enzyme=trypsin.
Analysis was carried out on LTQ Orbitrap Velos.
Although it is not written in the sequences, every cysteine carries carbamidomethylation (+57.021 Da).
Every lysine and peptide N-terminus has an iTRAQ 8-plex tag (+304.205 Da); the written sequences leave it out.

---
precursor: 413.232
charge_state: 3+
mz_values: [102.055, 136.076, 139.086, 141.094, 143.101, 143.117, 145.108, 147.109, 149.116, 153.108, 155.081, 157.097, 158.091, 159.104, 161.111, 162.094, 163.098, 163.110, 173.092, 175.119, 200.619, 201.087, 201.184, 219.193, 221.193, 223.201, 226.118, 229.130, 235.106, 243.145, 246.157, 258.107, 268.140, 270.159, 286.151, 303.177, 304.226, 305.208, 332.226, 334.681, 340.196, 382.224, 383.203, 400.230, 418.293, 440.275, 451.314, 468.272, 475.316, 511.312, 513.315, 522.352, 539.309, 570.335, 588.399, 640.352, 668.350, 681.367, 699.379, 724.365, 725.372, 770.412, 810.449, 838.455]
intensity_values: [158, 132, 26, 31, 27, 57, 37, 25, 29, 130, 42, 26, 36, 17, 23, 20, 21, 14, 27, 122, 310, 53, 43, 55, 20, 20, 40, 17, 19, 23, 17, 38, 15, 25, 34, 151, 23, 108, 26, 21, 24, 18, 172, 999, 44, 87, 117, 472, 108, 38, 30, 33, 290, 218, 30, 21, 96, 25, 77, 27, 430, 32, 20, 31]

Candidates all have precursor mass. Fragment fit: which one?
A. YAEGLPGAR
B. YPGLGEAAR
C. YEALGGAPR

A

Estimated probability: 99%
Peak annotations:
| m/z | ion |
|---|---|
| 175.119 | y1 |
| 246.157 | y2 |
| 303.177 | y3 |
| 400.230 | y4 |
| 200.619 | y4^2+ |
| 513.315 | y5 |
| 570.335 | y6 |
| 699.379 | y7 |
| 770.412 | y8 |
| 468.272 | b1 |
| 539.309 | b2 |
| 668.350 | b3 |
| 725.372 | b4 |
| 838.455 | b5 |
| 158.091 | y1-NH3 |
| 229.130 | y2-NH3 |
| 286.151 | y3-NH3 |
| 383.203 | y4-NH3 |
| 681.367 | y7-H2O |
| 440.275 | a1 |
| 511.312 | a2 |
| 640.352 | a3 |
| 155.081 | PG internal |
| 173.092 | AE-CO internal |
| 201.087 | AE internal |
| 226.118 | PGA internal |
| 258.107 | AEG internal |
| 102.055 | immonium E |
| 136.076 | immonium Y |